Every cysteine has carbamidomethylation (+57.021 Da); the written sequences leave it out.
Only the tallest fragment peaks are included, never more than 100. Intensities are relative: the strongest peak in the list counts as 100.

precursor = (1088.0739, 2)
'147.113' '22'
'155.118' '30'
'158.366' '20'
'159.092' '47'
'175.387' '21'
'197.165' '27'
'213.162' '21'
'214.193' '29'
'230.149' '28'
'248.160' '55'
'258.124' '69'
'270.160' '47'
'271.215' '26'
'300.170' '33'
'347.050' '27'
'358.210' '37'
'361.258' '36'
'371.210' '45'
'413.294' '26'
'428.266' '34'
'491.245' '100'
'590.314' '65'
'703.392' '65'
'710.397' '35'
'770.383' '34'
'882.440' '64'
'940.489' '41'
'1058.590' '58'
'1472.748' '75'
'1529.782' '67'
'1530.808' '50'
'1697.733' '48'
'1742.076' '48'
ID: KIWAFGPDTTGANLIVDQTK
Conf.: 0.90
Molecular formula: C99H155N25O30
Calculated mass: 2174.1372 Da
Mass error: -1.8 ppm
Matched intensity: 58%
Backbone bonds with an ion: 9 of 19
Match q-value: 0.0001
Protein: Elongation factor 2 (MMYC01_204380, A0A175W8E2)
Protein positions: 633-652
Order taken from the database: K1-W3, A4-F5, P7-T10, G11-L14, D17-Q18
Explained peaks: 147.113 -> y1, 159.092 -> imm(W), 214.193 -> a2, 230.149 -> y2-H2O, 248.160 -> y2, 258.124 -> WA internal, 300.170 -> IW internal, 358.210 -> y3-H2O, 371.210 -> IWA internal, 428.266 -> b3, 491.245 -> y4, 590.314 -> y5, 703.392 -> b6, 1058.590 -> y10, 1472.748 -> b14, 1529.782 -> y15

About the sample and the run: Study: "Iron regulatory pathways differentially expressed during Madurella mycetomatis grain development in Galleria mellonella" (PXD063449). The origin of the sample is Madurella mycetomatis. Recorded for this sample: strain: MM55; material: mycelia; treatment: iron limitation; time: 7 days; medium: iron-deplete yeast nitrogen base with glucose and glutamine, pH 6.5; extract: SDS lysate, FASP tryptic digest. Protein cleavage by trypsin. Acquisition details: instrument Q Exactive, fragmentation HCD.